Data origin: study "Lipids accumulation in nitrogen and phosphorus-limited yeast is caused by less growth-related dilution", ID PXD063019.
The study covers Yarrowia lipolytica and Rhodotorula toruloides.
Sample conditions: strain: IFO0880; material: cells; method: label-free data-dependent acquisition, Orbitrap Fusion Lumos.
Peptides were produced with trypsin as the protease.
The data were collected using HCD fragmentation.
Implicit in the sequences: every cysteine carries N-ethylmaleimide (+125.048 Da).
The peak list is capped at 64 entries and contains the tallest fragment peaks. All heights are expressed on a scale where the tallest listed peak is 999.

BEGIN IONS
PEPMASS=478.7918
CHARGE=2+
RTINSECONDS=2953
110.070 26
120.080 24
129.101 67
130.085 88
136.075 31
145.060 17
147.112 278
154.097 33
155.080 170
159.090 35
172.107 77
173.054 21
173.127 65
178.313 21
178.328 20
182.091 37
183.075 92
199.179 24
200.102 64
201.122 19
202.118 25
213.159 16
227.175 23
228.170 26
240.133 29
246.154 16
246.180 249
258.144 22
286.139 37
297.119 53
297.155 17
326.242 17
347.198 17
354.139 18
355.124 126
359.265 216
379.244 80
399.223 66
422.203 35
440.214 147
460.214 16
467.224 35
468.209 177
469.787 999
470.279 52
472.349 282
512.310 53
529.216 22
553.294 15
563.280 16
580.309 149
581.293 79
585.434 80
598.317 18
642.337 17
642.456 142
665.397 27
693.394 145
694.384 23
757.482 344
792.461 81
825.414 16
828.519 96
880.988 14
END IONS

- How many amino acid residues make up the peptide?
  A total of 9 residues.

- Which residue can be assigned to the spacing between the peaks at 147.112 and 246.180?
  Gap: 99.068 | Match: valine (V) | Residue mass: 99.068

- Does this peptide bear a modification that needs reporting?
  None.

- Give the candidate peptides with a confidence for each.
  QADGIIIVK [confident, 99%]

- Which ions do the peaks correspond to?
  147.11 = y1, 246.18 = y2, 359.27 = y3, 472.35 = y4, 585.43 = y5, 642.46 = y6, 757.48 = y7, 379.24 = y7++, 828.52 = y8, 200.10 = b2, 598.32 = b6, 129.10 = y1-H2O, 130.09 = y1-NH3, 228.17 = y2-H2O, 182.09 = b2-H2O, 183.08 = b2-NH3, 297.12 = b3-H2O, 354.14 = b4-H2O, 355.12 = b4-NH3, 467.22 = b5-H2O, 468.21 = b5-NH3, 580.31 = b6-H2O, 581.29 = b6-NH3, 693.39 = b7-H2O, 694.38 = b7-NH3, 792.46 = b8-H2O, 172.11 = a2, 469.79 = prec-H2O++, 470.28 = prec-NH3++, 145.06 = int DG-CO, 173.05 = int DG, 199.18 = int II-CO, 213.16 = int IV, 227.18 = int II, 286.14 = int DGI, 326.24 = int IIV, 399.22 = int DGII

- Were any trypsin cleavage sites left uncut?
  None.

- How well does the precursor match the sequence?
  The theoretical m/z is 478.7924, which gives an error of -1.2 ppm.

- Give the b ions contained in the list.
  b2 and b6.

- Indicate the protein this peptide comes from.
  Profilin (FGENESH: predicted gene_10.13, A0A061AKI4, Rhodotorula toruloides), residues 83 to 91.